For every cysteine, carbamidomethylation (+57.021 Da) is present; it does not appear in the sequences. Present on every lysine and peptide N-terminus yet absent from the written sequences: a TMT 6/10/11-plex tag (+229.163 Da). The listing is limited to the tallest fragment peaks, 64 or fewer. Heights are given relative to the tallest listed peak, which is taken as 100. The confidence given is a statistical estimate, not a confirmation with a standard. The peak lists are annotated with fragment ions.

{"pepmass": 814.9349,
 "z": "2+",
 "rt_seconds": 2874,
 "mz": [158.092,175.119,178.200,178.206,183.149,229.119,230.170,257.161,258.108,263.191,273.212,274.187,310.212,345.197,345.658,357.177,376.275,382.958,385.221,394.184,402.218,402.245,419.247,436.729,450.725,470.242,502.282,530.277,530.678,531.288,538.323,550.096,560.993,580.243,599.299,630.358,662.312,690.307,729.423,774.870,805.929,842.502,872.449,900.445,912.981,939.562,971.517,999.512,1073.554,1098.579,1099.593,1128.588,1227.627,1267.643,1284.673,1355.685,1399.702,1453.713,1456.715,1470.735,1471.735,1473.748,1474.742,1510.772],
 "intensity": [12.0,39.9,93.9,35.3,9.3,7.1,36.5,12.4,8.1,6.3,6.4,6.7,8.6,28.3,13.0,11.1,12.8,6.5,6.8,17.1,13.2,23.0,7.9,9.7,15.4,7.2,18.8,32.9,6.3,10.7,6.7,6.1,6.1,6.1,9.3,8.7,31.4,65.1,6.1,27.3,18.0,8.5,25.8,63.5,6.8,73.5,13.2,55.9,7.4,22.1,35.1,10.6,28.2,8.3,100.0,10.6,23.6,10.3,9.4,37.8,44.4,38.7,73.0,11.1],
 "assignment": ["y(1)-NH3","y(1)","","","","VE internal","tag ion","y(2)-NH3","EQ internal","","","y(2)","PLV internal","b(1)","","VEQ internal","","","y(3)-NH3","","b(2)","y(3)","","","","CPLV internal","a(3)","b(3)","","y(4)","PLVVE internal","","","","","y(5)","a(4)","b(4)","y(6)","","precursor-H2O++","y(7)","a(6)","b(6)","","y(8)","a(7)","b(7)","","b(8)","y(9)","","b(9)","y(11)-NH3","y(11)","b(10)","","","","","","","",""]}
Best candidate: DGQCPLVVEQVR
Conf.: firm, 99%
Elemental formula: C66[13C]4H118N19[15N]O22S; Calculated monoisotopic mass: 1627.8555 Da; Error: -0.1 ppm; Matched intensity: 60%; Backbone bonds with an ion: 11 of 11; Neutral mass: 1627.855 Da; Order not shown by the fragments: none

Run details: Organism of origin: Mus musculus. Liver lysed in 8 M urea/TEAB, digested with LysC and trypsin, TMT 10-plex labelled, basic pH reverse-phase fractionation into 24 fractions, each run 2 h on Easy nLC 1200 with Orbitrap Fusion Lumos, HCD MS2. Recorded for this sample: run type: fraction series; material: liver; genotype: Hlcs floxed; time: 24 h fasted; tmt mix: eGFP-injected control and iCre-injected Hlcs liver knockout; fraction: 23. Peptides were produced with trypsin as the protease. Acquisition: HCD on Orbitrap Fusion Lumos.